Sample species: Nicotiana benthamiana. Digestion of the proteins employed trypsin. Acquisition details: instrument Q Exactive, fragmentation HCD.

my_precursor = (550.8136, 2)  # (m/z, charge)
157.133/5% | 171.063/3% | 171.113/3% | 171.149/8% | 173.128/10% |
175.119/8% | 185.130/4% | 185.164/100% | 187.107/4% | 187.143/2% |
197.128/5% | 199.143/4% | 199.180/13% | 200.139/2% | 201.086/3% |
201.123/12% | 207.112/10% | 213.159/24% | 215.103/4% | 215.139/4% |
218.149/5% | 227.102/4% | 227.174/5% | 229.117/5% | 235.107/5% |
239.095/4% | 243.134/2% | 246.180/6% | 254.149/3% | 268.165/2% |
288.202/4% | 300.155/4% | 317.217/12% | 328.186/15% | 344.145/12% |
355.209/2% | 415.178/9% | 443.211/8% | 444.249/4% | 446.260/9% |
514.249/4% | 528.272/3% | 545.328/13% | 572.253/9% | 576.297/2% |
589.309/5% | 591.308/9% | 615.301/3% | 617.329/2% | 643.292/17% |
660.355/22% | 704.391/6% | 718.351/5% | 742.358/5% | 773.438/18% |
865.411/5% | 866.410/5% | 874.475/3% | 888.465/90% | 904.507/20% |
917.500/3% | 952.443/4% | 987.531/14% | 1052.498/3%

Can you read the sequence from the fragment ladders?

A neutral mass of 1099.613 Da follows from the precursor at m/z 550.8136 with charge 2+.

We read the y series from the C-terminus, starting from water plus a proton (19.018):
y2 246.180: +227.162 = perhaps K + V (order unknown)
y3 317.217: +71.037 = A
y4 446.260: +129.043 = E
y5 545.328: +99.068 = V
y6 660.355: +115.027 = D
y7 773.438: +113.083 = L/I
y8 888.465: +115.027 = D
y9 987.531: +99.066 = V
Step from the final y ion to the whole peptide (MH+): 113.09 = L/I

b-ion ladder, read starting at the N-terminus, from a single proton (1.007):
b2 213.159: +212.152 = perhaps L/I + V (order unknown)
b3 328.186: +115.027 = D

Result: LVDLDVEA[227.162], incomplete where a mass is shown. Leu and Ile weigh the same, so both are written L.

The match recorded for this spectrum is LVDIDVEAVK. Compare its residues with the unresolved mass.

VK accounts for the 227.162 gap (calc. 227.163).
The whole peptide comes to 1099.612 Da, against 1099.613 measured.

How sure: 99%
Ion assignments:
mz,ion
171.113,internal-AV
185.164,a2
187.107,internal-VD-CO
201.086,internal-EA
201.123,internal-DI-CO
213.159,b2
215.103,internal-VD
229.117,internal-DI
246.180,y2
300.155,internal-VEA
317.217,y3
328.186,b3
344.145,internal-DID
415.178,internal-DVEA
443.211,internal-VDID
446.260,y4
545.328,y5
660.355,y6
773.438,y7
888.465,y8
987.531,y9